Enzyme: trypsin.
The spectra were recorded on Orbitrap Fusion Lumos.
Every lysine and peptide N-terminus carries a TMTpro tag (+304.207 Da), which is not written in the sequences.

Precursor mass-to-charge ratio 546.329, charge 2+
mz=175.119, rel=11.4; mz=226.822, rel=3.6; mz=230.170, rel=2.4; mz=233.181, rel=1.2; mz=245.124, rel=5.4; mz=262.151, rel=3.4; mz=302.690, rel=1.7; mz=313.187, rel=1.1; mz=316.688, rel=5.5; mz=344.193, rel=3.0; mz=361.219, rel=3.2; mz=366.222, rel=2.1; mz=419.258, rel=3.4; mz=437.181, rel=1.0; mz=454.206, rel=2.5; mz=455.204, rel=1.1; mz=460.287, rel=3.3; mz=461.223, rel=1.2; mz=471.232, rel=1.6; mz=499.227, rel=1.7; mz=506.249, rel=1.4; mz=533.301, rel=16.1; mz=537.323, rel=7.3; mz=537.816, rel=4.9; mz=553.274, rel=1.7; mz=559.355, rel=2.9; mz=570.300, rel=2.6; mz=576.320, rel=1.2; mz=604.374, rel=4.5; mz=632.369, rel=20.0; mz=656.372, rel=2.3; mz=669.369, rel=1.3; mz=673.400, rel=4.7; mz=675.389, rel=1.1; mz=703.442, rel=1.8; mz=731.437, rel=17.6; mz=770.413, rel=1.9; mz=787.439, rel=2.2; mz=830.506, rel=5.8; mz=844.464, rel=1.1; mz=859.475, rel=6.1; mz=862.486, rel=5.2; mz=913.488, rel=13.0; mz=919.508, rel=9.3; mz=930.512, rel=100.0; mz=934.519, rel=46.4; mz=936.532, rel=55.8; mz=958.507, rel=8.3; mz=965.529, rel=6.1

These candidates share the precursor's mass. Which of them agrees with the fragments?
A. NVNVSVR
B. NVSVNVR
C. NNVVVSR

C (NNVVVSR).

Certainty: firm, 99%
Ions assigned:
- 632.369: b3
- 731.437: b4
- 533.301: b2
- 175.119: y1
- 537.323: prec-H2O²⁺
- 830.506: b5
- 245.124: y2-NH3
- 537.816: prec-NH3²⁺
- 673.400: y6
- 604.374: a3
- 262.151: y2
- 419.258: b1
- 460.287: y4
- 361.219: y3
- 344.193: y3-NH3
- 559.355: y5
- 656.372: y6-NH3
- 703.442: a4
- 313.187: int. NVV